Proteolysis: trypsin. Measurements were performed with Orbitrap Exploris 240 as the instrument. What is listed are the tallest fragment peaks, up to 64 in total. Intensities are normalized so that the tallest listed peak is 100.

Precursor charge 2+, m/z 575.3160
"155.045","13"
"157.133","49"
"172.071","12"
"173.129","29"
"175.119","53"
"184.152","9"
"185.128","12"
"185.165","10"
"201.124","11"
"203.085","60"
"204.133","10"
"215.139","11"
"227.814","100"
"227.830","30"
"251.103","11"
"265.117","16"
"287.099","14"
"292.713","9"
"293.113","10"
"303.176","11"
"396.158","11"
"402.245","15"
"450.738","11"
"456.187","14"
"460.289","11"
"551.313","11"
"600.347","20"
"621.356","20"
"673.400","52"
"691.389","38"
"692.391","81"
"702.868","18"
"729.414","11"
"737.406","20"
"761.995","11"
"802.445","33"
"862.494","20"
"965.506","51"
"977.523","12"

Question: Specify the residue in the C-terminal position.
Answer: Arginine (R)

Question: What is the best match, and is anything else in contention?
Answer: AIYEGTLNLR
Assignment confidence: 99%
Lower-ranked matches: n/a

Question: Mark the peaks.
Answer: a2+ (157.13), y1+ (175.12), b2+ (185.13), y3+ (402.25), y6+ (673.40), y7+ (802.45), y8+ (965.51)

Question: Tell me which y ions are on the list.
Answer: y1, y3, y6, y7 and y8.

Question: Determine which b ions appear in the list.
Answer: b2.

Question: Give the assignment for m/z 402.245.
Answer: mz=402.245; ion=y3+; description=the last 3 residues (NLR), charge 1+

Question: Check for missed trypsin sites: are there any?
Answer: None.